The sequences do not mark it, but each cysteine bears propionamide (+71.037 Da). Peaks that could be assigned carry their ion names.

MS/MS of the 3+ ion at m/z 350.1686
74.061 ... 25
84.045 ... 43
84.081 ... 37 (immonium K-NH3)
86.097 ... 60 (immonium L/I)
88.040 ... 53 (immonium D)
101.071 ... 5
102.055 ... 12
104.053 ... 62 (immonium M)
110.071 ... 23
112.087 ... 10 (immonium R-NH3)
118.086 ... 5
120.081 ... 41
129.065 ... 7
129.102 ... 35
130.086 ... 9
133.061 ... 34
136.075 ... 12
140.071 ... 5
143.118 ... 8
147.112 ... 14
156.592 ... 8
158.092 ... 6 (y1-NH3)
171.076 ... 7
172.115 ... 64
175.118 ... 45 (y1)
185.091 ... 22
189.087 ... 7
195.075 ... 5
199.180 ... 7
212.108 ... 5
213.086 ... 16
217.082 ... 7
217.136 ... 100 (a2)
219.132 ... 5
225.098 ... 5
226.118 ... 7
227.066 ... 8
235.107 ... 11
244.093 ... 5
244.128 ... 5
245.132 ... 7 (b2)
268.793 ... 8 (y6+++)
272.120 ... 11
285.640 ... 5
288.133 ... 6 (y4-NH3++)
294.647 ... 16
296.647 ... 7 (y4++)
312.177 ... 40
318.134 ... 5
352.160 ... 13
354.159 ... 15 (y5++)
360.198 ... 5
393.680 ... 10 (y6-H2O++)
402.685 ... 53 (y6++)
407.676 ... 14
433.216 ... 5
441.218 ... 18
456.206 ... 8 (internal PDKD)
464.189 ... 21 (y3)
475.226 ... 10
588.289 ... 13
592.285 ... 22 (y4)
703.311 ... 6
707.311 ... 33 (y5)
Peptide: MLPDKDCR
Estimated confidence: high, 90%
Mods: only the fixed ones
Molecular formula: C42H73N13O14S2
Calculated mass: 1047.4841 Da
Share of listed intensity explained: 47%
Bond coverage: 5 of 7
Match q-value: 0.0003
Species: Homo sapiens

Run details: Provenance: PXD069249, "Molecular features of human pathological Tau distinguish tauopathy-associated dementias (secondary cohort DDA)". Organism of origin: Homo sapiens. The sample: material: brain tissue, Brodmann area 39; extract: sarkosyl-insoluble fraction; clinical group: progressive supranuclear palsy. Enzyme used for proteolysis: trypsin. Instrument = Q Exactive HF; fragmentation = HCD.